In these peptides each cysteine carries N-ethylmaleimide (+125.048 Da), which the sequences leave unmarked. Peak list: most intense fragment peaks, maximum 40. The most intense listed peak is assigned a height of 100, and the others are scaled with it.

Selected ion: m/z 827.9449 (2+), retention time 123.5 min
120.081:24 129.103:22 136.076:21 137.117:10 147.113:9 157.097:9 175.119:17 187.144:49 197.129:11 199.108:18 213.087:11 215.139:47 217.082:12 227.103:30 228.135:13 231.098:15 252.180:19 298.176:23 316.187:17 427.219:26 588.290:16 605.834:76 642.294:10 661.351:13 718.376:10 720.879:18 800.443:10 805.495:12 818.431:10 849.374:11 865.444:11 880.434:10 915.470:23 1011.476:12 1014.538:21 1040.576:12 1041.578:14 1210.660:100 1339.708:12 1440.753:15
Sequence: TLTEPVVDLVFHQ[+0.9840]R
Assignment confidence: 95%
Formula: C75H119N19O23
Precursor error: +1.6 ppm
Intensity explained: 72%
Backbone bonds with an ion: 8 of 13
Taxon: Drosophila melanogaster
Observed mass: 1653.875 Da
Annotated peaks:
1210.66	y10
605.83	y10++
187.14	a2
215.14	b2
227.10	int(EP)
427.22	b4-H2O
120.08	immonium F
298.18	b3-H2O
915.47	y7
1014.54	y8
720.88	y12++
199.11	int(EP-CO)
316.19	b3
175.12	y1
588.29	y4
231.10	int(TE)
1440.75	y12
661.35	y11-H2O++
1339.71	y11
197.13	b2-H2O
213.09	int(TE-H2O)
800.44	y6

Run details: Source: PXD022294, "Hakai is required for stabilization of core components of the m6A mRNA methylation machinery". Source organism: Drosophila melanogaster. Conditions of this sample: strain: S2R+; material: cells; silac mix: Hakai knockdown (heavy) vs lacZ control knockdown (light), forward. Proteolytic enzyme: trypsin. Mass spectrometer Q Exactive Plus, fragmentation HCD.